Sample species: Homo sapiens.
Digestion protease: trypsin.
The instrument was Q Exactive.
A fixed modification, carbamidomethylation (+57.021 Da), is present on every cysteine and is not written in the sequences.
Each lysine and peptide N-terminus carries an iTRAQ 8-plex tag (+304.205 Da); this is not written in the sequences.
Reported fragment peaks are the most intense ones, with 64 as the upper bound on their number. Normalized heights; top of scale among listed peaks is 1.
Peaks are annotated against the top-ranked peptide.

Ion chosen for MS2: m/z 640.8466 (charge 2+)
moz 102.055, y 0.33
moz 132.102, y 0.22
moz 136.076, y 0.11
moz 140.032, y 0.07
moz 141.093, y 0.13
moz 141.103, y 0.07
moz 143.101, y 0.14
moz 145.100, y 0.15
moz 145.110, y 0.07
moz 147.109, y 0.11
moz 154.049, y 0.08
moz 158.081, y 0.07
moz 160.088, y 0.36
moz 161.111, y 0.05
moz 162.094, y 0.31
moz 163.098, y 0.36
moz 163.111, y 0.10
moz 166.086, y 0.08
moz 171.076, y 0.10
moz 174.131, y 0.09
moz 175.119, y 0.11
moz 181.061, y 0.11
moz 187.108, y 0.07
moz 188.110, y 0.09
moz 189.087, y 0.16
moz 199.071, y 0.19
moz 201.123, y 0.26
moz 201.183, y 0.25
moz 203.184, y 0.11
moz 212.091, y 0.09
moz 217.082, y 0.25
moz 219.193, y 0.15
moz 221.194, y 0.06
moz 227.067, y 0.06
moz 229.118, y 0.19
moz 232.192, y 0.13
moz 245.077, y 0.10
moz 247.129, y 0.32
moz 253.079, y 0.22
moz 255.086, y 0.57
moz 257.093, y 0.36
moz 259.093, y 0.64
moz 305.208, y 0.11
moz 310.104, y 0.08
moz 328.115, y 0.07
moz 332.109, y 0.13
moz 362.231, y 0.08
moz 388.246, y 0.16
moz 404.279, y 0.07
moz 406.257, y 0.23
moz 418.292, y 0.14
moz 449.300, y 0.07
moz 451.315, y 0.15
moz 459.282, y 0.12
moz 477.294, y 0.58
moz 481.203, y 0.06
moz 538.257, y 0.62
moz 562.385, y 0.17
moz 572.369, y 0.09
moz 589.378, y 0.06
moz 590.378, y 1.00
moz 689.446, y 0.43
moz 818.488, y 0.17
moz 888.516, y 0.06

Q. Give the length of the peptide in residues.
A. It contains 9 residues.

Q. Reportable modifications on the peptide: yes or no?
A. No modifications to list.

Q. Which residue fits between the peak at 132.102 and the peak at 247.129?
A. It works out to 115.027, which fits aspartate (D) (residue mass 115.027).

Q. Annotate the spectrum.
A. 132.10 y1 +L | 247.13 y2 +D | 406.26 b1 +T | 477.29 b2 +A | 590.38 b3 +L | 689.45 b4 +V | 818.49 b5 +E | 229.12 y2-H2O | 459.28 b2-H2O | 572.37 b3-H2O | 449.30 a2 | 562.39 a3 | 332.11 internal SED | 102.06 E immonium | 305.21 cleaved tag

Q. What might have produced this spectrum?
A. TALVESEDL
Certainty: firm, 99%

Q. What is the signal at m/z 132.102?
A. It is y1 at m/z 132.102: the last residue (L), charge 1+.